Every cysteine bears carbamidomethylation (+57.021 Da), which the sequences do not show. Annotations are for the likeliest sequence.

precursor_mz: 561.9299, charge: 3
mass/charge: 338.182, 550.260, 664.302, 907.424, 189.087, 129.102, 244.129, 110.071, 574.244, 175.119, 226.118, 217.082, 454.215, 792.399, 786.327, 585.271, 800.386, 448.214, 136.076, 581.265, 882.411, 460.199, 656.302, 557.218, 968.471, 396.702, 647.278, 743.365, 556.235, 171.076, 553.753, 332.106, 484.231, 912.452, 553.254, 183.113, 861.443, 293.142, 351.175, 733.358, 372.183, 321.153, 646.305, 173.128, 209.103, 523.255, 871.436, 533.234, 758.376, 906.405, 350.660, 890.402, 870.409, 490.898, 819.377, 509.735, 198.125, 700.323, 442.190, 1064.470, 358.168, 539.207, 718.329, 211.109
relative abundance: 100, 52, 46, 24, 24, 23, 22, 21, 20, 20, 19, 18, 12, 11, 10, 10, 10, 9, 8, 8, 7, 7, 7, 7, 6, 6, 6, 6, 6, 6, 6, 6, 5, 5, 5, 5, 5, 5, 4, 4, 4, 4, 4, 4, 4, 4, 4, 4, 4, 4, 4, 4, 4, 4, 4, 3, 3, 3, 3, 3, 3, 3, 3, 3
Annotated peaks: Imm-H (110.071); Imm-Y (136.076); y1+ (175.119); y5++ (293.142); b3+ (351.175); y4+ (448.214); b5+ (523.255); b11++ (550.260); y11++ (581.265); y5+ (585.271); y6+ (656.302); y7+ (819.377); y8+ (906.405); y10+ (1064.470)
Shortlist:
1) VNHATPSASYAHSADR [confident]
Mods: none | Error: -4.9 ppm | Bonds covered: 9 of 15 | Protein match: Alkaline phosphatase, tissue-nonspecific isozyme (ALPL, P09487) | Protein's organism: Bos taurus | Order not shown by the fragments: V1-H3, A4-T5, S7-A8, S13-D15

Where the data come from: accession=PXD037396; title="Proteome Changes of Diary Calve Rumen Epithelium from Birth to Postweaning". Organism of origin: Bos taurus. Recorded for this sample: strain: Holstein; material: rumen epithelium. Proteins were proteolysed with trypsin. Spectra were recorded on Q Exactive HF using HCD fragmentation.